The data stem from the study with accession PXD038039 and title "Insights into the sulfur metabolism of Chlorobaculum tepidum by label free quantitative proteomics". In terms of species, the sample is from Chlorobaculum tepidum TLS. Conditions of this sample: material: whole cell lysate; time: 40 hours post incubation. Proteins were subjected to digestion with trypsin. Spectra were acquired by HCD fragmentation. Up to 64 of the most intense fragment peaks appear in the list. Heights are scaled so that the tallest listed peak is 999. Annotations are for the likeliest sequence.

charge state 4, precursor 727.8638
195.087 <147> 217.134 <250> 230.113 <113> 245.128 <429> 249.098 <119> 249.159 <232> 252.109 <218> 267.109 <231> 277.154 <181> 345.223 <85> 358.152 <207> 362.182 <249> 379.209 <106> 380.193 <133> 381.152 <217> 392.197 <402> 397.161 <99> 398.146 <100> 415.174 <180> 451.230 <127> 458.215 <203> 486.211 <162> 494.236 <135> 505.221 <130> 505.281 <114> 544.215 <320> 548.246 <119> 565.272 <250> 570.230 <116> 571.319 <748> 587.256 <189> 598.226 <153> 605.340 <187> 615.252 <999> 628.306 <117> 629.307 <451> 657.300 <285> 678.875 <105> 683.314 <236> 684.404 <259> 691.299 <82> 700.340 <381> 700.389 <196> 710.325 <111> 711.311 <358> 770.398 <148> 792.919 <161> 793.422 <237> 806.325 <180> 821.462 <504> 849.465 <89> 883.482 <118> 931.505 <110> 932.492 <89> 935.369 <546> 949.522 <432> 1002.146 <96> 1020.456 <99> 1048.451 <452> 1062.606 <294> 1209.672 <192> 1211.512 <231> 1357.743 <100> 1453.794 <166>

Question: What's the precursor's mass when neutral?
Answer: 2907.426 Da, calculated as (m/z − 1.00728) × 4.

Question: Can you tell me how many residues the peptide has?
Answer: It has 23 residues.

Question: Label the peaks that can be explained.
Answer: y3 345.223, y5 571.319, y6 684.404, y7 821.462, y8 949.522, y9 1062.606, y10 1209.672, y10 2+ 605.340, y11 2+ 678.875, y12 1453.794, y13 2+ 792.919, y14 2+ 849.465, b2 195.087, b3 358.152, b4 505.221, b5 691.299, b6 806.325, b7 935.369, b8 1048.451, b9 1211.512, y8-H2O 931.505, y8-NH3 932.492, a8 1020.456, IQH internal 379.209, PFF internal 392.197, PFFI internal 505.281, PFFIQH internal 770.398, y13 2+ isotope 793.422

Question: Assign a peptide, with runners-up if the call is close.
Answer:
1. GHYFWDEIYIMPFFIQHLPEVAR (99%)